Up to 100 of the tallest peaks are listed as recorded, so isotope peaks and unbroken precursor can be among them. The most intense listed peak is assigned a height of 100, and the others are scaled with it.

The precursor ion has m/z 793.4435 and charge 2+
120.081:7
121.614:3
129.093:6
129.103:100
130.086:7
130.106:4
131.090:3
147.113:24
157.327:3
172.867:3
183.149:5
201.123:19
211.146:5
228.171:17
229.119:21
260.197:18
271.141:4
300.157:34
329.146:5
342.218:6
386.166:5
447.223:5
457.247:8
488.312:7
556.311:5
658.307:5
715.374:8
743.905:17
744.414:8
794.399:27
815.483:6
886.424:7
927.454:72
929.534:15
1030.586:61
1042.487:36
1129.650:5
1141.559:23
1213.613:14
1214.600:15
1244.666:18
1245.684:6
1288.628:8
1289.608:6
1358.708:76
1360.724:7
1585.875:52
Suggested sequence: VKNDVTNDLVDIIK 99%
Monoisotopic mass: 1584.8723 Da
Bond coverage: 12 of 13
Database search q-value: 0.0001
Organism: Trichoplusia ni
Stretches of unproven order: L9-V10
Matched peaks: 147.113 = y1; 260.197 = y2; 488.312 = y4; 815.483 = y7; 929.534 = y8; 1030.586 = y9; 1129.650 = y10; 1244.666 = y11; 1358.708 = y12; 743.905 = y13++; 228.171 = b2; 342.218 = b3; 457.247 = b4; 556.311 = b5; 886.424 = b8; 1213.613 = b11; 129.103 = y1-H2O; 130.086 = y1-NH3; 211.146 = b2-NH3; 1585.875 = p; 201.123 = internal-VT; 229.119 = internal-DL; 329.146 = internal-NDV; 130.106 = y1-H2O M+1

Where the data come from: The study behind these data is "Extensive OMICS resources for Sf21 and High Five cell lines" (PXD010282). Organisms in this study: Spodoptera frugiperda and Trichoplusia ni. Conditions of this sample: strain: High Five; material: cells; extract: tryptic peptides, high pH reversed-phase prefractionated; method: MaxQuant Andromeda peak list, HCD FTMS. The proteins were cleaved with trypsin. Where isotope peaks gave a fragment's charge, it was converted to its singly charged m/z.